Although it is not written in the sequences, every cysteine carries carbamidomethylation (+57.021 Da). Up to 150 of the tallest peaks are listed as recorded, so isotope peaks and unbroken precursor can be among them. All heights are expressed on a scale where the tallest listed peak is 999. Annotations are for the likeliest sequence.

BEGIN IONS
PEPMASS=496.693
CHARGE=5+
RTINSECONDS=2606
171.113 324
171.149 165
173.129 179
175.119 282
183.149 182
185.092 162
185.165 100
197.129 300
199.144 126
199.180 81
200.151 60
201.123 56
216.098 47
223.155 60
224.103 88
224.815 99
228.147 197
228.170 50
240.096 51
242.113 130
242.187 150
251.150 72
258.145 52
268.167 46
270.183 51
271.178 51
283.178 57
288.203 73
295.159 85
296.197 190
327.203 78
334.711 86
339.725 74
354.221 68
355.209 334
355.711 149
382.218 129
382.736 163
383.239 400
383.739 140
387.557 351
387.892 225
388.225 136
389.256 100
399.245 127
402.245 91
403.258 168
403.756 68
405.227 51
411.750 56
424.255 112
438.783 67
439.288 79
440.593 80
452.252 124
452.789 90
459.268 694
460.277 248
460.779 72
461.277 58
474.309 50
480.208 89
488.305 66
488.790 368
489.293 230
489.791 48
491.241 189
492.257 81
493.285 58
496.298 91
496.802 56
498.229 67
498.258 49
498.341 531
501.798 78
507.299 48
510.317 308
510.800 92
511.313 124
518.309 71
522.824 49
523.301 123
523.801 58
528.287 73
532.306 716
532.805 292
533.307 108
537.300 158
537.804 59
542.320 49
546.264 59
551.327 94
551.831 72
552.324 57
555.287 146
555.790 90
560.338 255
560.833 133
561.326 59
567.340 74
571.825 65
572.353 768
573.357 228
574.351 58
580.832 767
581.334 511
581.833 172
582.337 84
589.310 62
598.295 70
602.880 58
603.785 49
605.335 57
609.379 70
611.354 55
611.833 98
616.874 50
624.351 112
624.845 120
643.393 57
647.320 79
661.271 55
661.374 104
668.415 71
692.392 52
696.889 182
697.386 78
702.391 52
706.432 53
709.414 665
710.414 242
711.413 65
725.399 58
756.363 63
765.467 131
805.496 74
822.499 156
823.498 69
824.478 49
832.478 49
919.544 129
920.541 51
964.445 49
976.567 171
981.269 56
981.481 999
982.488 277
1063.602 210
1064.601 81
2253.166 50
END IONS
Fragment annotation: y1 +R at 175.119, y2 +L at 288.203, y3 +N at 402.245, y4 +G at 459.268, y5 +L at 572.353, y6 +H at 709.414, y6^2 at 355.209, y7 +I at 822.499, y7^2 at 411.750, y8 +P at 919.544, y9 +G at 976.567, y9^2 at 488.790, y10 +S at 1063.602, y10^2 at 532.306, y11^2 +P at 580.832, y11^3 at 387.557, y12^2 +S at 624.351, b2 +RA at 228.147, b4 +PG at 382.218, b5 +K at 510.317, b7 +PV at 706.432, b8 +V at 805.496, b8^2 at 403.258, b9^2 +V at 452.789, b10^2 +A at 488.305, b12^2 +SG at 560.338, b13^2 +L at 616.874, b14^3 +S at 440.593, y2-NH3 at 271.178, y6-NH3 at 692.392, y10-H2O^2 at 523.301, y11-H2O^2 at 571.825, b11-H2O^2 at 522.824, b12-H2O^2 at 551.327, a2 at 200.151, precursor-NH3^5 at 493.285, int(VA) at 171.113, int(VV-CO) at 171.149, int(LS-CO) at 173.129, int(SP) at 185.092, int(PV) at 197.129, int(VV) at 199.144, int(LS) at 201.123, int(ASG) at 216.098, int(IH-CO) at 223.155, int(PSG-H2O) at 224.103, int(PSG) at 242.113, int(IH) at 251.150, int(VAS) at 258.145, int(GPI) at 268.167, int(VVA) at 270.183, int(PGK) at 283.178, int(PVV) at 296.197, int(GPIH) at 405.227, int(PSGPI) at 452.252, int(PIHLG) at 518.309, int(PSGPIH) at 589.310, y6^2 13C at 355.711, y11^3 13C at 387.892, y11^3 13C2 at 388.225, b8^2 13C at 403.756, y9^2 13C at 489.293, y9^2 13C2 at 489.791, y10-H2O^2 13C at 523.801, y10^2 13C at 532.805, y10^2 13C2 at 533.307, b12-H2O^2 13C at 551.831, y5 13C at 573.357, y11^2 13C at 581.334, y11^2 13C2 at 581.833, y11^2 13C3 at 582.337, y6 13C at 710.414, y6 13C2 at 711.413, y7 13C at 823.498, y8 13C at 920.541, y10 13C at 1064.601
Putative peptide: RAPGKPVVVASGLSPSGPIHLGNLR [99%]
Mods: none | Explained intensity: 62% | Backbone bonds with an ion: 20 of 24 | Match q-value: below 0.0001 | Organism: Streptomyces peucetius | Measured neutral mass: 2478.429 Da | Order not fixed by the main ion series: R1-A2, P3-G4, P6-V7, S11-G12

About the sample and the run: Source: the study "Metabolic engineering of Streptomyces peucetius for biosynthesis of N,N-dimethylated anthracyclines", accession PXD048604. This sample is of Streptomyces peucetius subsp. caesius origin. Cleavage enzyme: trypsin. The instrument in this experiment was Q Exactive HF; ions were fragmented by HCD.